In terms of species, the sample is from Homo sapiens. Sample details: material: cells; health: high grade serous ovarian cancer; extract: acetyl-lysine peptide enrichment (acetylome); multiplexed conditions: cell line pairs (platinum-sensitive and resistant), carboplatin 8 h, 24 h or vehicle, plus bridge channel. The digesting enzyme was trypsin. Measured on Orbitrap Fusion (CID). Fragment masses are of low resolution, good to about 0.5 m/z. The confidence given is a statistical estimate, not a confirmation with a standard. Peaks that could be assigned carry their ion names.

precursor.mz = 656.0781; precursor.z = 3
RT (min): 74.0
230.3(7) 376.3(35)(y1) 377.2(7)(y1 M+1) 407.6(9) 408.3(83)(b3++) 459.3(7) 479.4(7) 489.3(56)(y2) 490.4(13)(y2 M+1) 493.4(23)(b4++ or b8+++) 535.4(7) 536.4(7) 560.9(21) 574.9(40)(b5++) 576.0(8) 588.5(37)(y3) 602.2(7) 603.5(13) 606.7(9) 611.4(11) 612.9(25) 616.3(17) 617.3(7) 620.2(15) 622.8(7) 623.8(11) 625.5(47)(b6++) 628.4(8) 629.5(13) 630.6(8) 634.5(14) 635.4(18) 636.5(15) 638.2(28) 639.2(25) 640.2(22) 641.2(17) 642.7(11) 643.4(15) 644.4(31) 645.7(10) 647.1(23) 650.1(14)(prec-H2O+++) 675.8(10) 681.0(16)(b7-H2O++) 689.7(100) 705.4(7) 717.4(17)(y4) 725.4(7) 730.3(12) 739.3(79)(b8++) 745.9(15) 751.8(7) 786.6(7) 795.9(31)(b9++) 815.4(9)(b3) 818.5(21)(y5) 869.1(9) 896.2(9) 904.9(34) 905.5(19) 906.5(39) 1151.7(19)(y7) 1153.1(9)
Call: [TMT6plex]-K[TMT6plex]IDK[Acetyl]YTEVLK[TMT6plex]
Reliability: confident
Modifications: a TMT 6/10/11-plex tag on the N-terminus, a TMT 6/10/11-plex tag on K1, acetylation on K4 and a TMT 6/10/11-plex tag on K10 | Elemental formula: C83[13C]12H159N16[15N]3O24 | Cleavages seen: 6 of 9 | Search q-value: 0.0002 | Taxon: Homo sapiens | Neutral mass: 1965.212 Da | Order taken from the database: K1-D3, K4-Y5